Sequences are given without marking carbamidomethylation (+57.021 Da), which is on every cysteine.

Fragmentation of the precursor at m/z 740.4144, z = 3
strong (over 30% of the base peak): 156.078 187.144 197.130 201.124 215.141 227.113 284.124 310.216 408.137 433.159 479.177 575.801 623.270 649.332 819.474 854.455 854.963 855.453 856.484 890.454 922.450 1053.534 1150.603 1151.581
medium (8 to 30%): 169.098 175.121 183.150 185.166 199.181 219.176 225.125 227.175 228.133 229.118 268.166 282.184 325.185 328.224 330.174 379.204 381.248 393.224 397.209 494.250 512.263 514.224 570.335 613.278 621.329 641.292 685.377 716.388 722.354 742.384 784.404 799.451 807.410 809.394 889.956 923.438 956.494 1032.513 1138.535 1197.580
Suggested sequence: LTLLAPLNSVFKDGTPPIDAH
Est. probability: 90%
Alternative assignments: none found
Mods: none
Error: +9.7 ppm
Share of listed intensity explained: 30%
Cleavages seen: 9 of 20
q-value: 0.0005
Protein: Transforming growth factor-beta-induced protein ig-h3 (TGFBI, Q15582)
Cleavage: one end was not made by the enzyme
Explained peaks: y6+ 649.33, y16++ isotope 854.96, b3-H2O+ 310.22, y16++ 854.46, b2+ 215.14, y1+ 156.08, b2-H2O+ 197.13, y17++ isotope 890.45, y2+ 227.11, a2+ 187.14, y8+ 807.41, int. PIDA 397.21, y17++ 889.96, b3+ 328.22, y11+ 1197.58, int. LAP 282.18, y10-H2O+ 1032.51

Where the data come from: Derived from Homo sapiens. The sample: material: kidney biopsy, formalin-fixed paraffin-embedded; clinical group: focal segmental glomerulosclerosis (children). Protease used: trypsin. The spectra come from Q Exactive HF, and fragmentation was by HCD.